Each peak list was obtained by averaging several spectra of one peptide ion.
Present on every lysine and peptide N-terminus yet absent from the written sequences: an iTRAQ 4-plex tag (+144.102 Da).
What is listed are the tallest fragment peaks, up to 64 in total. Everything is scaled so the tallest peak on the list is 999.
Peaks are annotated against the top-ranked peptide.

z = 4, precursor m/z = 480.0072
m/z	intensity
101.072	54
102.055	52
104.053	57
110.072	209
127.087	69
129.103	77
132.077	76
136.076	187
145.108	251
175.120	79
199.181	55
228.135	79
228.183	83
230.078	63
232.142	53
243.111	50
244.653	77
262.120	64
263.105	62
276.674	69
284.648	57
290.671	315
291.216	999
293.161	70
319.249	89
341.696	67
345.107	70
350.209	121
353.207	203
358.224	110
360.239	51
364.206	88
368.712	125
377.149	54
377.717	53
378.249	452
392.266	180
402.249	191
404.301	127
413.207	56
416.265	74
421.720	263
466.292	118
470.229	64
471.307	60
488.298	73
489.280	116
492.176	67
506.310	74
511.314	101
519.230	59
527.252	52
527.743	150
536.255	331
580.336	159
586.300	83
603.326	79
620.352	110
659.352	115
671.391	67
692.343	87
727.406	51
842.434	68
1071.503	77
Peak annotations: 291.216 (y1 +K), 378.249 (y2 +S), 506.310 (y3 +Q), 620.352 (y4 +N), 353.207 (b2 +AH), 466.292 (b3 +L), 580.336 (b4 +N), 290.671 (b4++), 727.406 (b5 +F), 364.206 (b5++), 842.434 (b6 +D), 421.720 (b6++), 1071.503 (b8 +ND), 536.255 (b8++), 360.239 (y2-H2O), 488.298 (y3-H2O), 489.280 (y3-NH3), 244.653 (y3-H2O++), 603.326 (y4-NH3), 413.207 (b6-NH3++), 470.229 (b7-NH3++), 527.252 (b8-H2O++), 527.743 (b8-NH3++), 228.135 (int. LN), 230.078 (int. DN), 243.111 (int. NQ), 262.120 (int. NF), 263.105 (int. FD), 345.107 (int. DND), 377.149 (int. NFD), 492.176 (int. FDND), 101.072 (imm Q), 110.072 (imm H), 145.108 (intact tag)
Peptide call: AHLNFDNDLLNQSK
Conf.: confident
Modified residues: only the fixed ones; Theoretical neutral mass: 1915.9996 Da; Matched intensity: 65%; Bond coverage: 10 of 13; Residues whose order the peaks leave open: A1-H2, N7-D8

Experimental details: Taxonomy: Plasmodium falciparum. Fragmentation mode: HCD.